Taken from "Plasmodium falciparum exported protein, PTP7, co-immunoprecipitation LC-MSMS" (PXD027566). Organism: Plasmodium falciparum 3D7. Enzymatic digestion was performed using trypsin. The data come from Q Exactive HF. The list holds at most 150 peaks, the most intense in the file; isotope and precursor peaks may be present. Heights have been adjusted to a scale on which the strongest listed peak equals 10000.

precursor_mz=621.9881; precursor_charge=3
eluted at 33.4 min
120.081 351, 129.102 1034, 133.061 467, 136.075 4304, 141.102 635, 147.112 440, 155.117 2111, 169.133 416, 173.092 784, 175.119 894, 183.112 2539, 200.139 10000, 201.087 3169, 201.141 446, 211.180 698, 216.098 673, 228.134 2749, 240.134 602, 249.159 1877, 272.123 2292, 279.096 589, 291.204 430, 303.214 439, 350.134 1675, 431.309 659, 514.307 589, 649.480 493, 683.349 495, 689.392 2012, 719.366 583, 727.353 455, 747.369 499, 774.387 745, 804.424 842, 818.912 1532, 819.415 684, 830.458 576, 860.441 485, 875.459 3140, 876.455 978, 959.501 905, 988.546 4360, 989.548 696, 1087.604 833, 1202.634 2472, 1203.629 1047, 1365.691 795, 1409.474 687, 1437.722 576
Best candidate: NIAEAYDVLADEEKRK [0.99]
Chemical formula: C80H130N22O29
Calculated mass: 1862.9374 Da
Precursor mass error: +2.7 ppm
Matched intensity: 74%
Bond coverage: 11 of 15
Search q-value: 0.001
Source protein: Protein SIS1 (PF3D7_0213100, O96212)
Position in protein: 51-66
Organism: Plasmodium falciparum
Neutral mass: 1862.942 Da
Order not shown by the fragments: N1-I2, A3-A5
Marked peaks:
  129.102 y1-H2O
  136.075 imm. Y
  147.112 y1
  173.092 int AE-CO
  200.139 a2
  201.087 int AE
  201.141 a2 isotope
  228.134 b2
  272.123 int AEA
  279.096 int YD
  303.214 y2
  350.134 int AYD
  431.309 y3
  683.349 y11²⁺
  689.392 y5
  774.387 y13-H2O²⁺
  804.424 y6
  818.912 y14²⁺
  819.415 y14²⁺ isotope
  875.459 y7
  876.455 y7 isotope
  988.546 y8
  989.548 y8 isotope
  1087.604 y9
  1202.634 y10
  1203.629 y10 isotope
  1365.691 y11